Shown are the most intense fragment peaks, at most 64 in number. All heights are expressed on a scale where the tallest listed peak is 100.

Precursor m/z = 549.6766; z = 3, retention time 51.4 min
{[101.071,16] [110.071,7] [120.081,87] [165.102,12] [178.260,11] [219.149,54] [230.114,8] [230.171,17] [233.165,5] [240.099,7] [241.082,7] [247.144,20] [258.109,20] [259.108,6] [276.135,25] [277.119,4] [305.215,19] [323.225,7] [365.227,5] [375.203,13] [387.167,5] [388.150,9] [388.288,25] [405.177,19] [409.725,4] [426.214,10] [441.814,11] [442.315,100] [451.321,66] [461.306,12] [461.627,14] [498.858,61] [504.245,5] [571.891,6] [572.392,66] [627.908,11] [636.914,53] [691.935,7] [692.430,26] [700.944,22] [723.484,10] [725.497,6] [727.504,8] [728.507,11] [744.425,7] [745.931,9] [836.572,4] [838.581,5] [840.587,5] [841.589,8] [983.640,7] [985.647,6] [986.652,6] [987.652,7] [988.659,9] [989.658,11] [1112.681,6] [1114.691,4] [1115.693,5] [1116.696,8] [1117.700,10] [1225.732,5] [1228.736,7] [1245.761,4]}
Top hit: VFQEFIK[TMTpro]K[TMTpro] (prob. 0.99)
Molecular formula: C67[13C]14H129N13[15N]4O18 | Bond coverage: 6 of 7 | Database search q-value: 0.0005 | From protein: Annexin A6 (Anxa6, P14824) | Position in protein: 562-569 | Precursor neutral mass: 1646.008 Da | Residues the ladder does not order: V1-F2
Peak annotations:
{[101.071,16] [imm. Q] [110.071,7] [?] [120.081,87] [imm. F] [165.102,12] [?] [178.260,11] [?] [219.149,54] [a2+] [230.114,8] [int(QE-CO)] [230.171,17] [?] [233.165,5] [?] [240.099,7] [int(QE-H2O)] [241.082,7] [?] [247.144,20] [b2+] [258.109,20] [int(QE)] [259.108,6] [int(EF-H2O)] [276.135,25] [int(FQ)] [277.119,4] [int(EF)] [305.215,19] [intact tag] [323.225,7] [?] [365.227,5] [?] [375.203,13] [b3+] [387.167,5] [int(FQE-H2O)] [388.150,9] [?] [388.288,25] [?] [405.177,19] [int(FQE)] [409.725,4] [?] [426.214,10] [?] [441.814,11] [?] [442.315,100] [y2++] [451.321,66] [y1+] [461.306,12] [?] [461.627,14] [?] [498.858,61] [y3++] [504.245,5] [b4+] [571.891,6] [?] [572.392,66] [y4++] [627.908,11] [y5-H2O++] [636.914,53] [y5++] [691.935,7] [y6-H2O++] [692.430,26] [y6-NH3++] [700.944,22] [y6++] [723.484,10] [?] [725.497,6] [?] [727.504,8] [?] [728.507,11] [?] [744.425,7] [?] [745.931,9] [?] [836.572,4] [?] [838.581,5] [?] [840.587,5] [?] [841.589,8] [?] [983.640,7] [?] [985.647,6] [?] [986.652,6] [?] [987.652,7] [?] [988.659,9] [?] [989.658,11] [?] [1112.681,6] [?] [1114.691,4] [?] [1115.693,5] [?] [1116.696,8] [?] [1117.700,10] [?] [1225.732,5] [?] [1228.736,7] [?] [1245.761,4] [?]}

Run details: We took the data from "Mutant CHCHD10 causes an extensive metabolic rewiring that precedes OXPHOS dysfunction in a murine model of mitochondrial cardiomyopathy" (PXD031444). Organism(s): Mus musculus. Proteins were digested with trypsin. Fragment spectra were generated by HCD and measured on Orbitrap Fusion Lumos.